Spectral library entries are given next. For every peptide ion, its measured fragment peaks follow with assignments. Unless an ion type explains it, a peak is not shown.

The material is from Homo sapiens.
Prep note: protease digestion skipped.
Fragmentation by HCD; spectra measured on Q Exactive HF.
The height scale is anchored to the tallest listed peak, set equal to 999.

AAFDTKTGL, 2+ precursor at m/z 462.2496
	781.415 (int. 68) <y7>
	763.405 (int. 23) <y7-18>
	634.346 (int. 255) <y6>
	616.336 (int. 41) <y6-18>
	519.318 (int. 221) <y5>
	501.309 (int. 24) <y5-18>
	446.229 (int. 54) <int. DTKT>
	418.270 (int. 58) <y4>
	391.212 (int. 62) <y7(2+)>
	382.205 (int. 51) <y7-18(2+)>
	364.154 (int. 31) <int. FDT>
	345.179 (int. 48) <int. DTK>
	331.200 (int. 23) <int. TKT>
	327.170 (int. 38) <int. DTK-18>
	290.173 (int. 24) <y3>
	263.105 (int. 103) <int. FD>
	235.110 (int. 87) <int. FD-28>
	230.152 (int. 178) <int. TK>
	219.115 (int. 37) <int. AF>
	212.141 (int. 52) <int. TK-18>
	191.119 (int. 144) <int. AF-28>
	159.078 (int. 24) <int. TG>
	143.083 (int. 456) <b2>
	132.103 (int. 111) <y1>
	120.082 (int. 999) <imm(F)>
	115.088 (int. 628) <a2>
	86.098 (int. 245) <imm(L/I)>
	84.082 (int. 212) <imm(K-17)>
	74.061 (int. 32) <imm(T)>
Match confidence: confident, 99%

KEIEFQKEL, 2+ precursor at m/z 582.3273
	1035.537 (int. 62) <y8>
	906.498 (int. 69) <y7>
	903.501 (int. 75) <b7>
	793.417 (int. 73) <y6>
	775.405 (int. 225) <b6>
	758.384 (int. 83) <b6-17>
	757.398 (int. 70) <b6-18>
	664.371 (int. 83) <y5>
	647.347 (int. 88) <b5>
	619.348 (int. 30) <a5>
	573.810 (int. 66) <precursor-17(2+)>
	533.275 (int. 56) <int. EFQK>
	518.265 (int. 32) <int. IEFQ>
	516.777 (int. 183) <b8(2+)>
	508.266 (int. 66) <b8-17(2+)>
	507.772 (int. 92) <b8-18(2+)>
	500.279 (int. 52) <b4>
	482.265 (int. 43) <b4-18>
	389.243 (int. 172) <y3>
	372.180 (int. 38) <int. EIE>
	371.232 (int. 95) <b3>
	354.205 (int. 30) <b3-17>
	353.221 (int. 60) <b3-18>
	276.137 (int. 92) <int. FQ>
	261.147 (int. 30) <y2>
	258.147 (int. 111) <b2>
	257.162 (int. 51) <int. QK>
	243.136 (int. 390) <y2-18>
	241.120 (int. 73) <b2-17>
	240.136 (int. 392) <b2-18>
	132.103 (int. 99) <y1>
	120.082 (int. 215) <imm(F)>
	102.056 (int. 97) <imm(E)>
	101.109 (int. 95) <a1>
	101.072 (int. 63) <imm(Q)>
	86.098 (int. 405) <imm(L/I)>
	84.082 (int. 999) <imm(K-17)>
	84.046 (int. 99) <imm(E-18)>
Match confidence: confident, 99%